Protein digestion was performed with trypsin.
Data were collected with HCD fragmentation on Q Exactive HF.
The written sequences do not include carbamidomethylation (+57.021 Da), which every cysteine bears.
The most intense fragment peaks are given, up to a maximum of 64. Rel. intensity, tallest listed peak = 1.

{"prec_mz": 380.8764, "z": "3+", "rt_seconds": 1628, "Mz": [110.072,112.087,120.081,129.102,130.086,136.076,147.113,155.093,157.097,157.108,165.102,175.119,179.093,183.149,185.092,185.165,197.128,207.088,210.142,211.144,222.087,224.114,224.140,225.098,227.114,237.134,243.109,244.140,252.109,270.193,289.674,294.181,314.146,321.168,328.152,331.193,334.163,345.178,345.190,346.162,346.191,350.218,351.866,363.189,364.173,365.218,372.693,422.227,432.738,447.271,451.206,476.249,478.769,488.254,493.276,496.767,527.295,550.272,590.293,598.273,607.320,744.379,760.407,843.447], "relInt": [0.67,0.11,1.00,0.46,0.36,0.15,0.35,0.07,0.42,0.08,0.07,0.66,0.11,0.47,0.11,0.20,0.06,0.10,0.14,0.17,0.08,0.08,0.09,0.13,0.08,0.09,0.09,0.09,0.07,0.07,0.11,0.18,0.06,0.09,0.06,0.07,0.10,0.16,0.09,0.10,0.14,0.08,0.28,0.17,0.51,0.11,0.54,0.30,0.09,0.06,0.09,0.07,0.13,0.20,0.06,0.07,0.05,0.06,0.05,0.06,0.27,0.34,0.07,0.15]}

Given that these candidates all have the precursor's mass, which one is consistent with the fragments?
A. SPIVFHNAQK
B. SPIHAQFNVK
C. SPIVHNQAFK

Option C, SPIVHNQAFK. Matched ions (b and y): 8 for A, 6 for B and 12 for C.

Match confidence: 0.99
Fragment ions: immonium H = 110.072; immonium F = 120.081; y(1)-H2O = 129.102; y(1)-NH3 = 130.086; y(1) = 147.113; a(2) = 157.097; internal PI-CO = 183.149; b(2) = 185.092; internal PI = 211.144; internal HN-CO = 224.114; internal VH = 237.134; internal NQ = 243.109; internal HN = 252.109; y(2) = 294.181; internal NQA = 314.146; internal IVH = 350.218; y(9)+++ = 351.866; y(3) = 365.218; y(6)++ = 372.693; y(7)++ = 422.227; internal PIVH = 447.271; internal HNQA = 451.206; y(4)-NH3 = 476.249; y(8)++ = 478.769; y(4) = 493.276; y(9)++ = 527.295; y(5)-NH3 = 590.293; y(5) = 607.320; y(6) = 744.379; y(7) = 843.447